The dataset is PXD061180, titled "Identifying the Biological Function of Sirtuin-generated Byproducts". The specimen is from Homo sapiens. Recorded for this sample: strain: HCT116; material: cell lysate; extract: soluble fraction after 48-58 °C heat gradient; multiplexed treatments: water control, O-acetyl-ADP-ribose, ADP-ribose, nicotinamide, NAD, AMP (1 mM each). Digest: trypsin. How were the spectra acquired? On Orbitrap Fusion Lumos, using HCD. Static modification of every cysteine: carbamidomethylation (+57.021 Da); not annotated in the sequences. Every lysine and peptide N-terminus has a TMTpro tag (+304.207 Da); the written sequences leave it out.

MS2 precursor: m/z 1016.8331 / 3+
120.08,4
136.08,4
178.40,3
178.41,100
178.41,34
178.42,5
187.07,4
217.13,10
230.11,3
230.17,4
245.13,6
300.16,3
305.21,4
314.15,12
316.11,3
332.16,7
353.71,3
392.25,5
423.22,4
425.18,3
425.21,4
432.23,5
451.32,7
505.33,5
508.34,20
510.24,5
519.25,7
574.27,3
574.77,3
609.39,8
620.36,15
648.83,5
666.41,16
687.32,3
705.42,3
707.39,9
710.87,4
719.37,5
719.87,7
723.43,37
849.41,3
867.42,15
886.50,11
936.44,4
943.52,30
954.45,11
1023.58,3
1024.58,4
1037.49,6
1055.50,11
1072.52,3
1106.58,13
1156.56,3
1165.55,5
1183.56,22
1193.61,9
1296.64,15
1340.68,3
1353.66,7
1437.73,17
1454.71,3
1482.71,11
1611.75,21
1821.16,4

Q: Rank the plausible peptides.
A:
1. SLDSCSTQLGEEPFSYGYGGTGK (99%)

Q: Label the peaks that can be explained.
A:
120.08 → Imm-F
136.08 → Imm-Y
187.07 → internal GE
217.13 → internal PF-CO
230.11 → internal TQ
245.13 → internal PF
300.16 → internal LGE
305.21 → tag ion
314.15 → internal PFS-H2O
316.11 → internal GEE
332.16 → internal PFS
353.71 → y5-NH3++
392.25 → b1
451.32 → y1
505.33 → b2
508.34 → y2
609.39 → y3
620.36 → b3
666.41 → y4
705.42 → y5-H2O
707.39 → b4
719.37 → y11++
719.87 → y11++ iso1
723.43 → y5
849.41 → b5-H2O
867.42 → b5
886.50 → y6
936.44 → b6-H2O
943.52 → y7
954.45 → b6
1037.49 → b7-H2O
1055.50 → b7
1106.58 → y8
1165.55 → b8-H2O
1183.56 → b8
1193.61 → y9
1296.64 → b9
1340.68 → y10
1353.66 → b10
1437.73 → y11
1454.71 → a11
1482.71 → b11
1611.75 → b12

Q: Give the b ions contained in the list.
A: b1, b2, b3, b4, b5, b6, b7, b8, b9, b10, b11 and b12.